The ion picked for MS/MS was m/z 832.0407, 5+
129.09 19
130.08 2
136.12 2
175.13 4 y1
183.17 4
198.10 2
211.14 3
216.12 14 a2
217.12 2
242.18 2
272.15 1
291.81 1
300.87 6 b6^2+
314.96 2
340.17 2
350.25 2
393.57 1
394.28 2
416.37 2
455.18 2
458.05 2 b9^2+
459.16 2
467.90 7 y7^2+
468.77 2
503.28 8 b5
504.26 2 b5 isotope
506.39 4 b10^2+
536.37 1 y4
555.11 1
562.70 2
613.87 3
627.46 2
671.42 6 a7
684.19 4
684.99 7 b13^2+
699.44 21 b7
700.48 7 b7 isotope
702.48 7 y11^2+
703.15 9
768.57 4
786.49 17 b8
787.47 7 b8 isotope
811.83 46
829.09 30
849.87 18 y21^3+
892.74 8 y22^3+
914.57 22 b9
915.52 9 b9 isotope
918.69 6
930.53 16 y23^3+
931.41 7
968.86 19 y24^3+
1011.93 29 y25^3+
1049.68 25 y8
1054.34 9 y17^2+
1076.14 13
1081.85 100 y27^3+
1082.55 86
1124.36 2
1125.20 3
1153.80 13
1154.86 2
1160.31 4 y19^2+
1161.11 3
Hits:
  SRGTTPVSKPLEDIEARPDMQLESDLKLDRLETFLR [confident, 99%]
Modified residues: none; Matched intensity: 57%; Backbone bonds with an ion: 18 of 35; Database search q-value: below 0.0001; Source protein: Supervillin (Svil, Q8K4L3); Protein positions: 1196-1231; Taxon: Mus musculus; Observed mass: 4155.167 Da; Order not shown by the fragments: S1-T5, A16-R17, P18-D19, M20-D25, L26-L28, R30-E32, T33-L35

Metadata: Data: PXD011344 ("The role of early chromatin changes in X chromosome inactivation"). Sample: Mus musculus. Recorded for this sample: strain: TX1072 female embryonic stem cell line or derived clone; material: embryonic stem cell nuclear extract; extract: anti-FLAG immunoprecipitation, on-bead digest. Enzyme used for proteolysis: trypsin. Tandem mass spectra were obtained on Orbitrap Fusion by means of HCD fragmentation. MS2 resolution: low (0.5 m/z tolerance).